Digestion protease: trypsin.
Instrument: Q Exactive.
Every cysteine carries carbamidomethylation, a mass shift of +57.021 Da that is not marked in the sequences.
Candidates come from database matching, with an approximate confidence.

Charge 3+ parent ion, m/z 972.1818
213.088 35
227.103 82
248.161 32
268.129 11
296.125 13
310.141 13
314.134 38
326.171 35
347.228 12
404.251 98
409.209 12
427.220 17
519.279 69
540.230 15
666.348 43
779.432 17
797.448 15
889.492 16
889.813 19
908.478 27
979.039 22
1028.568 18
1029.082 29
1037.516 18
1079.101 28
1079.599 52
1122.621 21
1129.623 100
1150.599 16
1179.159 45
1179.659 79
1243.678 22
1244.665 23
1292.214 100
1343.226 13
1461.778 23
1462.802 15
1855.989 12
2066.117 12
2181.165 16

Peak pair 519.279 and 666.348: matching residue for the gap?
The distance between the peaks is 147.069, which fits the residue mass of phenylalanine (F), 147.068.

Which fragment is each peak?
248.161	y2 +TK
347.228	y3 +V
404.251	y4 +G
519.279	y5 +N(deam)
666.348	y6 +F
779.432	y7 +L
908.478	y8 +E
1037.516	y9 +E
1150.599	y10 +L
1461.778	y13 +PLT
979.039	y17++
1028.568	y18++ +V
1079.101	y19++ +T
1129.623	y20++ +T
1179.159	y21++ +V
1243.678	y22++ +E
1292.214	y23++ +P
213.088	b2-H2O
314.134	b3-H2O
540.230	b5-H2O
227.103	int. PE
326.171	int. PEV
427.220	int. TPEV
1079.599	y19++ iso1
1179.659	y21++ iso1

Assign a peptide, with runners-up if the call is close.
ETTPEVTTVERPLPLTLEELFN(deam)GVTK - near certain, 99%

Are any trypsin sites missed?
Count: 0.

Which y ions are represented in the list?
y2, y3, y4, y5, y6, y7, y8, y9, y10, y13, y17, y18, y19, y20, y21, y22 and y23.